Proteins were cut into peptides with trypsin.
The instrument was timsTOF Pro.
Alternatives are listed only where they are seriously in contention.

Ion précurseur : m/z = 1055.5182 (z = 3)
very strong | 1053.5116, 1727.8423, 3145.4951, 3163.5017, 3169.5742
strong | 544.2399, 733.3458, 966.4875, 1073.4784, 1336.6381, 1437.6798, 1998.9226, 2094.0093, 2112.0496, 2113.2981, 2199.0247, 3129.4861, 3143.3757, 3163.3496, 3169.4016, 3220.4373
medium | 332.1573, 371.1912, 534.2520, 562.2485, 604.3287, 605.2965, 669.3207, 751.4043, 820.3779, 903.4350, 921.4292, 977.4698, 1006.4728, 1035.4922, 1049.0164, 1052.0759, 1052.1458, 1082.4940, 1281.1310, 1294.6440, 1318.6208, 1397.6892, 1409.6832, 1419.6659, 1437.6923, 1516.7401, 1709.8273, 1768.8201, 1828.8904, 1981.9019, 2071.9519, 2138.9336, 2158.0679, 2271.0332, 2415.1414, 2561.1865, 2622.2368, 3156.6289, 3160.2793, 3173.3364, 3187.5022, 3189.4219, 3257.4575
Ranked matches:
1. LQEYAQSTSQSLTPYAETISSQFLENTK 0.99
Mods: none
Theoretical neutral mass: 3163.5197 Da
Mass error: +4.1 ppm
Bonds covered: 14 of 27
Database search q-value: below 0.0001
Neutral mass: 3163.533 Da
Explained peaks:
  332.1573 internal PYA
  371.1912 b3
  534.2520 b4
  562.2485 internal PYAET
  604.3287 y5
  605.2965 b5
  733.3458 b6
  751.4043 y6
  820.3779 b7
  903.4350 b8-H2O
  921.4292 b8
  966.4875 y8
  1035.4922 y9-H2O
  1053.5116 y9
  1318.6208 b12-H2O
  1336.6381 b12
  1397.6892 y25^2
  1409.6832 a13
  1419.6659 b13-H2O
  1437.6798 b13
  1516.7401 b14-H2O
  1709.8273 y15-H2O
  1727.8423 y15
  1768.8201 b16
  1828.8904 y16
  1981.9019 b18-NH3
  1998.9226 b18
  2094.0093 b19-H2O
  2112.0496 b19
  2199.0247 b20
  2415.1414 y22-NH3
  2561.1865 b23